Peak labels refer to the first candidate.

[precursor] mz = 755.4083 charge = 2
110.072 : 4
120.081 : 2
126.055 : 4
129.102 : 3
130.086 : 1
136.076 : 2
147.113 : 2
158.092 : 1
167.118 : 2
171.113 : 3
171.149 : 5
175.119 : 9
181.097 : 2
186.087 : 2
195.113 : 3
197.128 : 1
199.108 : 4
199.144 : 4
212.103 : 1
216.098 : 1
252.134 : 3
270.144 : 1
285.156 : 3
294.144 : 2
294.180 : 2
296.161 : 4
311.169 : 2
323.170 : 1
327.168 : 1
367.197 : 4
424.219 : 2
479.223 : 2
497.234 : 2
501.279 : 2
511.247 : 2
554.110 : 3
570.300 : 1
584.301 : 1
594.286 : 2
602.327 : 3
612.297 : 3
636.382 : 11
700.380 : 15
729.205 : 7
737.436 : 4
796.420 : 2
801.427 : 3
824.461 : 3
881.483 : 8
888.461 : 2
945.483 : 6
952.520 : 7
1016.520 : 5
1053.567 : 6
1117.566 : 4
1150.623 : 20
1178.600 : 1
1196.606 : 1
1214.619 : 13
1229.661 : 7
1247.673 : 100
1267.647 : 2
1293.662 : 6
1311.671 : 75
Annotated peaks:
1247.673	y(13)-CH4SO
1311.671	y(13)
1150.623	y(12)-CH4SO
700.380	y(6)
1214.619	y(12)
636.382	y(6)-CH4SO
175.119	y(1)
881.483	y(9)-CH4SO
952.520	y(10)-CH4SO
1053.567	y(11)-CH4SO
945.483	y(9)
1293.662	y(13)-H2O
171.149	a(2)
1016.520	y(10)
296.161	int(PPT)
1117.566	y(11)
367.197	int(PPTA)
199.144	b(2)
252.134	int(PTA-H2O)
801.427	y(7)
824.461	y(8)-CH4SO
888.461	y(8)
294.180	int(VPP)
424.219	int(PPTAG)
511.247	int(PPTAGS)
1196.606	y(12)-H2O
327.168	int(PTAG)
158.092	y(1)-NH3
270.144	int(PTA)
216.098	int(AGS)
Suggested sequence: VVPPTAGSTPPLAM(ox)R (very high)
PTMs: oxidation on M14
Elemental formula: C66H112N18O20S
Monoisotopic mass: 1508.8021 Da
Mass error: -0.0 ppm
Bond coverage: 9 of 14
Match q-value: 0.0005
From protein: Probable ATP-dependent RNA helicase spindle-E (LOC118275626, A0A9R0DEC3)
Location: 1002-1016
Organism: Spodoptera frugiperda
Order taken from the database: P10-M14

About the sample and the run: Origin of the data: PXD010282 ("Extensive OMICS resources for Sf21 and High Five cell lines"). Organisms in this study: Spodoptera frugiperda and Trichoplusia ni. Enzyme used for proteolysis: trypsin. Where isotope peaks gave a fragment's charge, it was converted to its singly charged m/z.